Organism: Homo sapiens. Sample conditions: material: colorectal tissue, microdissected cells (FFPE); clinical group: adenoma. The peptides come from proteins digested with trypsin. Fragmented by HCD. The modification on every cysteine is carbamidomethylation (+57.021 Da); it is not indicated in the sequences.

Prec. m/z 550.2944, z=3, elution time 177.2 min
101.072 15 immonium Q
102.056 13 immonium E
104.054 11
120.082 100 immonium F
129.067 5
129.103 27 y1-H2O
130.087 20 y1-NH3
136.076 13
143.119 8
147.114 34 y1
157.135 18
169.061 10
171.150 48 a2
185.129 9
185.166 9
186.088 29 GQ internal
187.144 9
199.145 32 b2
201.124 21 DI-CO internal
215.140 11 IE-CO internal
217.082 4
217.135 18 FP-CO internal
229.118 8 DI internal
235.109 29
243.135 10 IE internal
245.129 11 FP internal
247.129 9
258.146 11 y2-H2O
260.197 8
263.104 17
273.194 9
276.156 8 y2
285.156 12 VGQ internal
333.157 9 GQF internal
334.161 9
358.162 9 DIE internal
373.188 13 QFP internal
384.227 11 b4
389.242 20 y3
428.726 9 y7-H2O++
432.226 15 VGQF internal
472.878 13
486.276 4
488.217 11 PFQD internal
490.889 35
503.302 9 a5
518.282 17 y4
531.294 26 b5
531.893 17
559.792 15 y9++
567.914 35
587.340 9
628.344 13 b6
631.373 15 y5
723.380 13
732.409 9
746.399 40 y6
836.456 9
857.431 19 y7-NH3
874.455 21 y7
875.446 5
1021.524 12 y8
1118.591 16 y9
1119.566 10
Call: VVGQFPFQDIELEK, probability 99%
Mods: none
Elemental formula: C77H117N17O23
Monoisotopic mass: 1647.8508 Da
Mass error: +6.4 ppm
Share of listed intensity explained: 68%
From protein: Exocyst complex component 6B (EXOC6B, Q9Y2D4)
Measured neutral mass: 1647.861 Da